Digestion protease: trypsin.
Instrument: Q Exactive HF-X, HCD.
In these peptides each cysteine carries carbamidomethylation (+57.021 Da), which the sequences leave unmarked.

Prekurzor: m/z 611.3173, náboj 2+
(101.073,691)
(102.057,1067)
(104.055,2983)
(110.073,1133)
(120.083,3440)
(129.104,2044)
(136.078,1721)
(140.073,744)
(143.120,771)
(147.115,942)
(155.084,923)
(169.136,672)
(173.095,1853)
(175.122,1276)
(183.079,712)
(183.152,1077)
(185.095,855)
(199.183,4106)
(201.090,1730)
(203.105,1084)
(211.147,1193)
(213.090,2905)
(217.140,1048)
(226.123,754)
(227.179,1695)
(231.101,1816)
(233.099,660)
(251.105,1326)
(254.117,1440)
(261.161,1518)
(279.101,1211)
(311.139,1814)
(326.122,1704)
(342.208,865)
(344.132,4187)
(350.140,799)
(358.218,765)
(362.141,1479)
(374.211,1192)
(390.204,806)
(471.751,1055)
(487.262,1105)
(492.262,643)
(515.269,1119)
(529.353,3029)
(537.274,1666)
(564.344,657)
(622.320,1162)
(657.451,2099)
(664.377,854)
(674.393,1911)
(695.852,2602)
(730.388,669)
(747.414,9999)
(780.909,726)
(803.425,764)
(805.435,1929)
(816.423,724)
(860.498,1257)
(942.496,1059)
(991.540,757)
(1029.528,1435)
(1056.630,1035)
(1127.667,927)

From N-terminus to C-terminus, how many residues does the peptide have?
10 residues in total.

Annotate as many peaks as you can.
[(147.115, "y1"), (261.161, "y2"), (390.204, "y3"), (537.274, "y4"), (747.414, "y6"), (374.211, "y6++"), (860.498, "y7"), (991.540, "y8"), (231.101, "b2"), (362.141, "b3"), (129.104, "y1-H2O"), (730.388, "y6-NH3"), (213.090, "b2-H2O"), (344.132, "b3-H2O"), (102.057, "a1"), (203.105, "a2"), (358.218, "PLF internal"), (487.262, "PLFE internal"), (104.055, "M immonium"), (120.083, "F immonium")]

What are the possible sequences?
ETMLPLFENK
Match confidence: 0.90